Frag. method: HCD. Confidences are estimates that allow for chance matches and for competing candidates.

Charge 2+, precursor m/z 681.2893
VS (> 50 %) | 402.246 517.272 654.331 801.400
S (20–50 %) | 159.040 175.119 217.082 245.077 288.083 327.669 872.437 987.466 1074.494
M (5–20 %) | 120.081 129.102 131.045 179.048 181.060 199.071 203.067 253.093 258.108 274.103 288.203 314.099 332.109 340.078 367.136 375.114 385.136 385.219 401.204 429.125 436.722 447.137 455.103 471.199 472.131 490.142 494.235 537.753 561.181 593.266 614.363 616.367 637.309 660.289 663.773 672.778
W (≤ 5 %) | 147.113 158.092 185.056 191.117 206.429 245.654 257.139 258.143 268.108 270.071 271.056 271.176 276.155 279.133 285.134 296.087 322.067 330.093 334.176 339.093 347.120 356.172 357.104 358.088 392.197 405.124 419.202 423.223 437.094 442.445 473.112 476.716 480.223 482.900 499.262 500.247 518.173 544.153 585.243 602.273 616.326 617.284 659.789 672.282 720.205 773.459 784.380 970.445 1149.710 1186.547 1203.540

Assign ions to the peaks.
{"175.119": "y1 +R", "288.203": "y2 +L", "402.246": "y3 +N", "517.272": "y4 +D", "654.331": "y5 +H", "327.669": "y5^2+", "801.400": "y6 +F", "401.204": "y6^2+", "872.437": "y7 +A", "436.722": "y7^2+", "987.466": "y8 +D", "494.235": "y8^2+", "1074.494": "y9 +S", "537.753": "y9^2+", "1203.540": "y10 +E", "602.273": "y10^2+", "159.040": "b1 +(carb)-D", "288.083": "b2 +E", "375.114": "b3 +S", "490.142": "b4 +D", "561.181": "b5 +A", "158.092": "y1-17", "271.176": "y2-17", "385.219": "y3-17", "499.262": "y4-18", "500.247": "y4-17", "637.309": "y5-17", "784.380": "y6-17", "392.197": "y6-18^2+", "970.445": "y8-17", "593.266": "y10-18^2+", "270.071": "b2-18", "357.104": "b3-18", "472.131": "b4-18", "131.045": "a1", "347.120": "a3", "672.282": "precursor-18^2+", "672.778": "precursor-17^2+", "185.056": "int(SD-18)", "199.071": "int(ES-18)", "203.067": "int(SD)", "217.082": "int(ES)", "253.093": "int(HD)", "257.139": "int(FH-28)", "274.103": "int(SDA)", "285.134": "int(FH)", "314.099": "int(ESD-18)", "332.109": "int(ESD)", "356.172": "int(AFH)", "367.136": "int(HDN)", "471.199": "int(DAFH)", "480.223": "int(HDNL)", "120.081": "imm. F"}

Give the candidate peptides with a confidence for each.
(carb)-DESDAFHDNLR (99%)

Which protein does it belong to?
Serglycin (SRGN, P10124), residues 124 to 134.